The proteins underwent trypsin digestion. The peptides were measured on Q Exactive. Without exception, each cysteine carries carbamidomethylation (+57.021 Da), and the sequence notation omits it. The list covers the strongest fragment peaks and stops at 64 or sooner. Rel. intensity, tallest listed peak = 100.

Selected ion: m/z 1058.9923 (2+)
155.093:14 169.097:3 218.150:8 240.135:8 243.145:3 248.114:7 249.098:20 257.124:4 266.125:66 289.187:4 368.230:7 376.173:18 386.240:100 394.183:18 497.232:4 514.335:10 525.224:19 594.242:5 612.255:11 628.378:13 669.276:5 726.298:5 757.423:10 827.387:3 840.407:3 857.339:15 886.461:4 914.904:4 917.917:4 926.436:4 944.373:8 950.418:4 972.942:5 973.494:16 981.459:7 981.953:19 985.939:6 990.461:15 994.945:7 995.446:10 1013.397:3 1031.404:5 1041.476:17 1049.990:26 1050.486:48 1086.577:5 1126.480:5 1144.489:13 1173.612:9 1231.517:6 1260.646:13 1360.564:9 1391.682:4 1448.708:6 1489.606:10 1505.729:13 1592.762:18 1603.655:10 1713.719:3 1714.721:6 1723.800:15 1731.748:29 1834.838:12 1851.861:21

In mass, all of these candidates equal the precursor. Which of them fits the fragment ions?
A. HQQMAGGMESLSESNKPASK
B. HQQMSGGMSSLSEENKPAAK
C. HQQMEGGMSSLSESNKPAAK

HQQMSGGMSSLSEENKPAAK, choice B.

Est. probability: 99%
Peak annotations: 169.10 -> int. PA, 218.15 -> y2, 240.14 -> int. PAA, 243.15 -> int. NK, 248.11 -> b2-H2O, 249.10 -> b2-NH3, 257.12 -> int. QQ, 266.13 -> b2, 289.19 -> y3, 368.23 -> y4-H2O, 376.17 -> b3-H2O, 386.24 -> y4, 394.18 -> b3, 497.23 -> a4, 514.34 -> y5, 525.22 -> b4, 594.24 -> b5-H2O, 612.26 -> b5, 628.38 -> y6, 669.28 -> b6, 726.30 -> b7, 757.42 -> y7, 857.34 -> b8, 886.46 -> y8, 914.90 -> b17 2+, 917.92 -> y18-NH3 2+, 926.44 -> y18 2+, 944.37 -> b9, 950.42 -> b18 2+, 973.49 -> y9, 981.46 -> y19-H2O 2+, 981.95 -> y19-NH3 2+, 985.94 -> b19 2+, 990.46 -> y19 2+, 1013.40 -> b10-H2O, 1031.40 -> b10, 1049.99 -> precursor-H2O 2+, 1050.49 -> precursor-NH3 2+, 1086.58 -> y10, 1126.48 -> b11-H2O, 1144.49 -> b11, 1173.61 -> y11, 1231.52 -> b12, 1260.65 -> y12, 1360.56 -> b13, 1391.68 -> y13, 1448.71 -> y14, 1489.61 -> b14, 1505.73 -> y15, 1592.76 -> y16, 1603.66 -> b15, 1713.72 -> b16-H2O, 1714.72 -> b16-NH3, 1723.80 -> y17, 1731.75 -> b16, 1834.84 -> y18-NH3, 1851.86 -> y18